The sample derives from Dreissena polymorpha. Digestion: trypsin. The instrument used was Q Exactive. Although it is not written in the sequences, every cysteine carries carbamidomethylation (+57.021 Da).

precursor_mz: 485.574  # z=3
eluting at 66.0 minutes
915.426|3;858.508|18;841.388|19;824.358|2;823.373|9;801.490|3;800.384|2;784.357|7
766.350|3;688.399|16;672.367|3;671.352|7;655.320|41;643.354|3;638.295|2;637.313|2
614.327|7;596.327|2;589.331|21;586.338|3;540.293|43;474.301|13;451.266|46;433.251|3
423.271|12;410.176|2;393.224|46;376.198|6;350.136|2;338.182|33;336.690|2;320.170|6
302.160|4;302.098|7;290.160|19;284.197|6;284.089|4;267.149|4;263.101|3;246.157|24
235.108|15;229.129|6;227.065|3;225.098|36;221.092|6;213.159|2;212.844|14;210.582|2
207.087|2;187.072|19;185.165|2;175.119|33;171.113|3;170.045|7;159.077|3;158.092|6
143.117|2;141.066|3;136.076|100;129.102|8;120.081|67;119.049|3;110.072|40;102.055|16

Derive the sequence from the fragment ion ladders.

Precursor neutral mass is 1453.700 Da (m/z 485.574, charge state 3+).

y fragments, read from the C-terminus, starting with one water and one proton (19.018):
y1 175.119: +156.101 = R
y2 246.157: +71.038 = A
y3 393.224: +147.067 = F
y4 540.293: +147.069 = F
y5 655.320: +115.027 = D
y6 784.357: +129.037 = E
y7 841.388: +57.031 = G
Step from the last y ion to MH+: 613.32 = a gap, left open

b ions in order from the N-terminus, measured from a proton (1.007):
b2 225.098: +224.091 = a mass that would fit H + S
b3 338.182: +113.084 = L/I
b4 451.266: +113.084 = L/I
b5 614.327: +163.061 = Y
b6 671.352: +57.025 = G
b7 800.384: +129.032 = E
b8 915.426: +115.042 = D

That gives <224.091>LLYGEDFFAR; these steps do not settle the rest. L stands for leucine or isoleucine, which have the same mass.

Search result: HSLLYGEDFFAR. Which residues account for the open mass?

224.091 = HS (calculated 224.091)
The whole peptide comes to 1453.699 Da, against 1453.700 measured.

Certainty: 99%
Peak annotations:
mz,ion
102.055,Imm-E
110.072,Imm-H
120.081,Imm-F
136.076,Imm-Y
158.092,y1-NH3
159.077,internal GE-CO
175.119,y1
187.072,internal GE
207.087,b2-H2O
221.092,internal YG
225.098,b2
229.129,y2-NH3
235.108,internal DF-CO
246.157,y2
263.101,internal DF
284.089,internal GED-H2O
302.098,internal GED
320.170,b3-H2O
338.182,b3
350.136,internal YGE
376.198,y3-NH3
393.224,y3
423.271,a4
433.251,b4-H2O
451.266,b4
540.293,y4
586.338,a5
596.327,b5-H2O
614.327,b5
637.313,y5-H2O
638.295,y5-NH3
643.354,a6
655.320,y5
671.352,b6
766.350,y6-H2O
784.357,y6
800.384,b7
823.373,y7-H2O
824.358,y7-NH3
841.388,y7
915.426,b8
Likely co-fragmented peptide: LGLVDISVR/2 at m/z 486.30, with b2 171.113, b3 284.197, y4 474.301, y5 589.331, y6 688.399, y8 858.508